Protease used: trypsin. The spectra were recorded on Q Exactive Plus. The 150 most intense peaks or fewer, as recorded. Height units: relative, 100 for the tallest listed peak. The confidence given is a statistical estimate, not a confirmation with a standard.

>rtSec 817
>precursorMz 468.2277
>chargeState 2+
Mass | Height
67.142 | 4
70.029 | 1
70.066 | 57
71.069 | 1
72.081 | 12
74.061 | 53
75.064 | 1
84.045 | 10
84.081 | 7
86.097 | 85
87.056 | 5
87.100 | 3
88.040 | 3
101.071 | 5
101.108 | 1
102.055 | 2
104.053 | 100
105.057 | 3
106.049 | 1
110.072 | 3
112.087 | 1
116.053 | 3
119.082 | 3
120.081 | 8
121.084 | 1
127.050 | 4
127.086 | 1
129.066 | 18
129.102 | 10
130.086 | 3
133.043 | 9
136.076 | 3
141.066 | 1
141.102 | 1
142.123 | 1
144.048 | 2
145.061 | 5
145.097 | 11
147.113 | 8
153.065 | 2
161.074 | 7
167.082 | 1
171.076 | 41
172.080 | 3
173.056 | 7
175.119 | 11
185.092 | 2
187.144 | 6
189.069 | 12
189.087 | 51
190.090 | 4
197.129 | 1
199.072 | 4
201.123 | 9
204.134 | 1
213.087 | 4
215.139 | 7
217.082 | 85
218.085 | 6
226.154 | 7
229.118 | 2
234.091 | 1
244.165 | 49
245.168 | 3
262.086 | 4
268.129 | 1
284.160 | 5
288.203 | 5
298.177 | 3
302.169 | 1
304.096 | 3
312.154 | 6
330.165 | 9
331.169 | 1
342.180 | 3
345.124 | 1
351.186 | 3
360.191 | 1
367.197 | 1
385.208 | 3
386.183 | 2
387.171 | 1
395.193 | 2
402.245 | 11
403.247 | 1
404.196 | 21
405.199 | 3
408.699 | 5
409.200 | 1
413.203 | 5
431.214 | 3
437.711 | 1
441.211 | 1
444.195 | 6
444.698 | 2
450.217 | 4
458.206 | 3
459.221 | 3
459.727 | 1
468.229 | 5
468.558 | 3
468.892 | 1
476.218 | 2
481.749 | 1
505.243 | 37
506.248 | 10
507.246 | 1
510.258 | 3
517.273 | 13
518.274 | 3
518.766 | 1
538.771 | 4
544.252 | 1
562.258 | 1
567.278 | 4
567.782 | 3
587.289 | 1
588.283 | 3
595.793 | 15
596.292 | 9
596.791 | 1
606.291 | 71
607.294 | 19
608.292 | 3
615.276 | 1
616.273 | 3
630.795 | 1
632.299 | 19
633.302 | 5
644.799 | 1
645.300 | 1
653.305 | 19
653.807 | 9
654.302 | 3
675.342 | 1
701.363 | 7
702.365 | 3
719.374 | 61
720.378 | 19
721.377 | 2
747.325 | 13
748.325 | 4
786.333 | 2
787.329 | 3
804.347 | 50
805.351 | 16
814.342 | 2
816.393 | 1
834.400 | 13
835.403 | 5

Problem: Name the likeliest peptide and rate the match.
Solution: TDLTTC[Carbamidomethyl]PK (confidence 99%)

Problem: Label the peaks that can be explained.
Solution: y1 (147.113), y2 (244.165), y3 (404.196), y4 (505.243), y5 (606.291), y6 (719.374), y6(2+) (360.191), y7 (834.400), b2 (217.082), b3 (330.165), b4 (431.214), y1-18 (129.102), y1-17 (130.086), y2-18 (226.154), y3-18 (386.183), y3-17 (387.171), y5-18 (588.283), y6-18 (701.363), y6-18(2+) (351.186), y7-18 (816.393), y7-18(2+) (408.699), b2-18 (199.072), b3-18 (312.154), b4-18 (413.203), a1 (74.061), a2 (189.087), a3 (302.169), p-18(2+) (459.221), p(2+) (468.229), LT-28 internal (187.144), LT-18 internal (197.129), DL-28 internal (201.123), LT internal (215.139), DL internal (229.118), TC[Carbamidomethyl]-28 internal (234.091), TC[Carbamidomethyl] internal (262.086), LTTC[Carbamidomethyl] internal (476.218), Imm-P (70.066), Imm-K-17 (84.081), Imm-L/I (86.097), Imm-D (88.040), Imm-K (101.108), Imm-C(cam) (133.043), Imm-P isotope (71.069), a1 isotope (75.064), Imm-L/I isotope (87.100), a2 isotope (190.090), b2 isotope (218.085), y2 isotope (245.168), b3 isotope (331.169), y3 isotope (405.199), y7-18(2+) isotope (409.200), y4 isotope (506.248), y4 2nd isotope (507.246), y5 isotope (607.294), y5 2nd isotope (608.292), y6-18 isotope (702.365), y6 isotope (720.378), y6 2nd isotope (721.377), y7 isotope (835.403)

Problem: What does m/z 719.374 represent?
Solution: m/z 719.374 corresponds to y6, i.e. the last 6 residues (LTTCPK), charge 1+.

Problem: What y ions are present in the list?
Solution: y1, y2, y3, y4, y5, y6 and y7.

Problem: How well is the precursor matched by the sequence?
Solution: -2.3 ppm, based on a calculated m/z of 468.2288.

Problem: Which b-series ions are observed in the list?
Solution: b2, b3 and b4.